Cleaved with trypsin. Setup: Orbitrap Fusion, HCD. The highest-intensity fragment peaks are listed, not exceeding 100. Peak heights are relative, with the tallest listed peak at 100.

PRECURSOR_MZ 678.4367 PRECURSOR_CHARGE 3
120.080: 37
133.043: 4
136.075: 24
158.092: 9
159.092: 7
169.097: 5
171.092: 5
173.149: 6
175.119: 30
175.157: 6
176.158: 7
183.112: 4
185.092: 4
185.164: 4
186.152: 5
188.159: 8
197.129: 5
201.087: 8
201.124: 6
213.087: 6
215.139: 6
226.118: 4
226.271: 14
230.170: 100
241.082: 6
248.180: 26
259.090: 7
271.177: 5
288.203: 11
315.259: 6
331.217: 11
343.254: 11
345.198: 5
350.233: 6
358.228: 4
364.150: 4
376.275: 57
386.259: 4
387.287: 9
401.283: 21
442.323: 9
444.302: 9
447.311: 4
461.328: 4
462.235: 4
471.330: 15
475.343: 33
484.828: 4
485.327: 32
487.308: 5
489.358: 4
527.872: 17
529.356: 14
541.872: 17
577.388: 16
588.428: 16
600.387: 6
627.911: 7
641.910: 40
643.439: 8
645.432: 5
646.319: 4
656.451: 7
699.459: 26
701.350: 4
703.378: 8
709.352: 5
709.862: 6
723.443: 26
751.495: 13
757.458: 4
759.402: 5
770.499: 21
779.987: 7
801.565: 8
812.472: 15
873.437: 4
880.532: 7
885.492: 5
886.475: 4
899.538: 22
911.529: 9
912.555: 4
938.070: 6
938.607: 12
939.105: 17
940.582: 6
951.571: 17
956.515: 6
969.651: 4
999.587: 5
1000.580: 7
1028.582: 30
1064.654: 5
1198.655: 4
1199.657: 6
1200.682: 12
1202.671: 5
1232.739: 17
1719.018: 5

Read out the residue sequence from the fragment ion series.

The precursor's neutral mass is 2032.288 Da, given m/z 678.4367 and charge 3+.

y series (read from the C-terminus; start 19.018, water plus a proton):
y1 376.275: +357.257 = K(+229.16)
y2 475.343: +99.068 = V
y3 588.428: +113.085 = L/I
y4 751.495: +163.067 = Y
y5 880.532: +129.037 = E
y6 951.571: +71.039 = A
y7 1064.654: +113.083 = L/I
y9 1232.739: +168.085 = tentatively A + P, order unknown
From the final y ion to the whole peptide (MH+): 800.56 = a gap of unknown composition

Starting from a proton (1.007), the b series reads from the N-terminus:
b1 331.217: +330.210 = T with the terminal +229.16
b2 444.302: +113.085 = L/I
b3 801.565: +357.263 = K(+229.16)
b5 969.651: +168.086 = tentatively A + P, order unknown

Putting the steps together: [+229.1629]-TLK[+229.1629](168.086 Da)LAEYLVK[+229.1629]. This is not a full sequence. L is written for L/I.

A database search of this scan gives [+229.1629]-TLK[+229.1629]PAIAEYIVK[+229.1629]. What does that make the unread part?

The gap of 168.086 is PA, calculated 168.090.
The peptide's calculated mass is 2032.290 Da.

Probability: 99%
Peaks accounted for:
376.275 y1
475.343 y2
588.428 y3
751.495 y4
880.532 y5
951.571 y6
1064.654 y7
1232.739 y9
331.217 b1
444.302 b2
801.565 b3
401.283 b3^2
969.651 b5
485.327 b5^2
541.872 b6^2
577.388 b7^2
641.910 b8^2
723.443 b9^2
779.987 b10^2
364.150 internal-AEY
136.075 immonium Y
230.170 tag ion